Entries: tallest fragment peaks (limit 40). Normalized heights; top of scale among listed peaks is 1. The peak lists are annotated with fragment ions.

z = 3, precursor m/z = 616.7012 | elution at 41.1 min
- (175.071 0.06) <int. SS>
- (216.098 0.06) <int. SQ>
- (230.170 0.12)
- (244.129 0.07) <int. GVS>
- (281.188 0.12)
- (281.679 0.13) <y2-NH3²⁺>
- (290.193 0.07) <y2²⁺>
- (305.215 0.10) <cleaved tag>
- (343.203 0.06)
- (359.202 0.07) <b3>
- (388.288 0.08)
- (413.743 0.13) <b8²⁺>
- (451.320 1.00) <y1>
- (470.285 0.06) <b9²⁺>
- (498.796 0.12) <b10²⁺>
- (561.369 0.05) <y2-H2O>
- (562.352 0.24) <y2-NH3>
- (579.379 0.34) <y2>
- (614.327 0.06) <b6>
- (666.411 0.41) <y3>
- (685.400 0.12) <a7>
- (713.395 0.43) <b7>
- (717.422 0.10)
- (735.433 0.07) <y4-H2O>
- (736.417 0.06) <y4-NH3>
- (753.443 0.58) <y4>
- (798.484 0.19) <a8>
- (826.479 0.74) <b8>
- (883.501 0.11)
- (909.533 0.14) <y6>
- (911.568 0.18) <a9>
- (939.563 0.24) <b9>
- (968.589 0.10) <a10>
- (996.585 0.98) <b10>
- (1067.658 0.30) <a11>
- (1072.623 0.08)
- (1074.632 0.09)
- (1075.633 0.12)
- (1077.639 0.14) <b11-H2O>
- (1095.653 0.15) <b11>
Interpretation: TTRPTGVLLGVSSQK(tmtpro) (99%)
Calculated monoisotopic mass: 1847.0801 Da; Explained intensity: 89%; Backbone bonds with an ion: 10 of 14; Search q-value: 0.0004; Protein: Laminin subunit alpha-2 (Lama2, Q60675); Residues: 2966-2980; Measured neutral mass: 1847.082 Da; Order taken from the database: T1-R3, P4-G6

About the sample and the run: Sample species: Mus musculus. Sample details: material: heart. The proteins had been digested by trypsin. Mass spectrometer Orbitrap Fusion Lumos, fragmentation HCD.